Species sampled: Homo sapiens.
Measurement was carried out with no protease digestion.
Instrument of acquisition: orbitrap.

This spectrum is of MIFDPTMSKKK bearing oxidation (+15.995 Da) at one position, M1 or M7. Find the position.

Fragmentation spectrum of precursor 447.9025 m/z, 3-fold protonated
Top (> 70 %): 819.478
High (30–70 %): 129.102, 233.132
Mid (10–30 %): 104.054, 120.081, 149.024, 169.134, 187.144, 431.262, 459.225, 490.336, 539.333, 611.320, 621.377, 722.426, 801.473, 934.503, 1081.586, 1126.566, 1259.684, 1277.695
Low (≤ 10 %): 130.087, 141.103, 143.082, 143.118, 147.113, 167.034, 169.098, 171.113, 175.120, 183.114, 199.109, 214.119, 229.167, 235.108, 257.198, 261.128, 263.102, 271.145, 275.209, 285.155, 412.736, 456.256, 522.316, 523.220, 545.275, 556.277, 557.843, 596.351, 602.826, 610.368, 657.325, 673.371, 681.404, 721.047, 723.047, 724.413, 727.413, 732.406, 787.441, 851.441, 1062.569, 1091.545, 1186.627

The modification is located at M1, i.e. M[Oxidation]IFDPTMSKKK. The observation of y5 at 621.377, y6 at 722.426 and y7 at 819.478 is consistent with M1 and inconsistent with M7.

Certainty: confident, 99%
Fragment assignments: M immonium (104.054), F immonium (120.081), y1-H2O (129.102), y1-NH3 (130.087), y1 (147.113), int PT-CO (171.113), int PT (199.109), a2 (233.132), int FD-CO (235.108), y2-H2O (257.198), b2 (261.128), int FD (263.102), y2 (275.209), b4-CH4SO (459.225), y4 (490.336), b4 (523.220), int PTMSK (545.275), b5-CH4SO (556.277), y5 (621.377), b6-CH4SO (657.325), int PTMSKK (673.371), y6 (722.426), y7-H2O (801.473), y7 (819.478), y8 (934.503)